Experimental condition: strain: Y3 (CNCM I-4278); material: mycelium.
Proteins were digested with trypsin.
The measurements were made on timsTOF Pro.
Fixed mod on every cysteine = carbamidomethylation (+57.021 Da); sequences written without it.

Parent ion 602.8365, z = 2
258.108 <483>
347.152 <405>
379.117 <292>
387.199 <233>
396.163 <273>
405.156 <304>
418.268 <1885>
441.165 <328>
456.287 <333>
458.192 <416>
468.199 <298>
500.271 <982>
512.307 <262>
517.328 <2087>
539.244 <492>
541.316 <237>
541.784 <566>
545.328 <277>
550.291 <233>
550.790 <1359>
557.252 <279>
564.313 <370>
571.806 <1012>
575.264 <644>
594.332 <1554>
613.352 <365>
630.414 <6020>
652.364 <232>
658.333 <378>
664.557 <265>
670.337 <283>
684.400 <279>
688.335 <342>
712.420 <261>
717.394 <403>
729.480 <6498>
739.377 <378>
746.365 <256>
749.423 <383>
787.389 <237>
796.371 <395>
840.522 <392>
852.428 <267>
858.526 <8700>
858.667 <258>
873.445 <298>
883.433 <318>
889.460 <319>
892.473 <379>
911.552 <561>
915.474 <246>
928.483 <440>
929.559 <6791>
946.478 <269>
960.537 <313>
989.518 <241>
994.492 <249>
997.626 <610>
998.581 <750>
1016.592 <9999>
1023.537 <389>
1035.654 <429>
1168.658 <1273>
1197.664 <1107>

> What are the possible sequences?
1) STSAEVLVTGIK: 99%

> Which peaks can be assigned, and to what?
  1016.592 y(10)
  858.526 y(8)
  929.559 y(9)
  729.480 y(7)
  630.414 y(6)
  517.328 y(5)
  418.268 y(4)
  594.332 p-17^2
  998.581 y(10)-18
  575.264 b(6)
  911.552 y(9)-18
  258.108 b(3)-18
  458.192 b(5)-18
  347.152 b(4)
  840.522 y(8)-18
  688.335 b(7)
  670.337 b(7)-18
  557.252 b(6)-18

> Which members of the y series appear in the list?
y4, y5, y6, y7, y8, y9 and y10.

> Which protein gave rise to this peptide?
ATP synthase subunit beta (PDIGIT_LOCUS4140, A0A9W4U8R2), residues 164 to 175.